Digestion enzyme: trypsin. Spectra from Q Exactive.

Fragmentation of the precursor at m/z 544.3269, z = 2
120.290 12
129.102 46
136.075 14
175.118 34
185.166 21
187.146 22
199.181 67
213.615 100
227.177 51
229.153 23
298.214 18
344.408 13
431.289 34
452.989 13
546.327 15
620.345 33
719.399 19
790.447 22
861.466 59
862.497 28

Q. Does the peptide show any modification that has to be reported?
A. Negative.

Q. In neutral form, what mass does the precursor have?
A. 1086.639 Da, the result of (m/z minus 1.00728) times 2.

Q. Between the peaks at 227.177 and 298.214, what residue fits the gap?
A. The peaks are 71.037 apart, matching alanine (A) with residue mass 71.037.

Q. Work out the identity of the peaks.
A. a2 = 199.181, y9 = 861.466, b2 = 227.177, y1 = 175.118, y6 = 620.345, y8 = 790.447, y7 = 719.399, b3 = 298.214

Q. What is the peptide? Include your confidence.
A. LLAAVLSSASR
Confidence in the match: 0.99

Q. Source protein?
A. Phosphoribosylformylglycinamidine synthase subunit PurL (purL, P9WHL7), residues 642 to 652.

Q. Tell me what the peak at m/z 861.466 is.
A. Ion: y9. m/z: 861.466. Corresponds to the last 9 residues (AAVLSSASR), charge 1+.